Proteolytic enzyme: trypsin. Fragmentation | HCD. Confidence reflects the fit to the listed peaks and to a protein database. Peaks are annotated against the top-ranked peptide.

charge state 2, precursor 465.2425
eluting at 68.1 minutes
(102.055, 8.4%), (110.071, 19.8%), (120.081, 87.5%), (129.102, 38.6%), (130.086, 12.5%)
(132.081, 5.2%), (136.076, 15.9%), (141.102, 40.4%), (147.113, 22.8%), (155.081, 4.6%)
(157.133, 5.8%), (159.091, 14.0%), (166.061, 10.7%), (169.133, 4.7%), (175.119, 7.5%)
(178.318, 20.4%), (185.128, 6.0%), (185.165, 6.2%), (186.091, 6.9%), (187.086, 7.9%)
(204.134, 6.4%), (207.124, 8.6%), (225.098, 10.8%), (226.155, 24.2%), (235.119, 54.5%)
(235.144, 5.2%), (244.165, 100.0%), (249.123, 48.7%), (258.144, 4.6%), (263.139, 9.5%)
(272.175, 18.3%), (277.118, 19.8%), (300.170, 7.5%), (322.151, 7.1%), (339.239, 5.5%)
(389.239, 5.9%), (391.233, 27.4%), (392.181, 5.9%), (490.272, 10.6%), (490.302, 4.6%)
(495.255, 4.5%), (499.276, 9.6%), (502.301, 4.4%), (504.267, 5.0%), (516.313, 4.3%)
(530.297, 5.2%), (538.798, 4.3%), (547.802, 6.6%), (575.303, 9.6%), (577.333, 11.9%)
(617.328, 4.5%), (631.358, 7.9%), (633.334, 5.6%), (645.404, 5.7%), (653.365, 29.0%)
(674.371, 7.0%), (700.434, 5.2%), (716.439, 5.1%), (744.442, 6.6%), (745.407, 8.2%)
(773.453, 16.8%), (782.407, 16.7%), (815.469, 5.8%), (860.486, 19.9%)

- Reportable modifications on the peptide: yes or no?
  None to report.

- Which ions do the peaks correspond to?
  147.113: y1, 244.165: y2, 391.233: y3, 490.302: y4, 653.365: y5, 782.407: y6, 277.118: b2, 129.102: y1-H2O, 130.086: y1-NH3, 226.155: y2-H2O, 249.123: a2, 235.144: int. YV-CO, 263.139: int. YV, 392.181: int. EYV, 102.055: E immonium, 120.081: F immonium, 136.076: Y immonium

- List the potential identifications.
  {"FEYVFPK": 0.99}

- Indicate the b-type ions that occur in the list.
  b2.

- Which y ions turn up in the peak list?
  y1, y2, y3, y4, y5 and y6.

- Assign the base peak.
  m/z 244.165: y2, the last 2 residues (PK), charge 1+.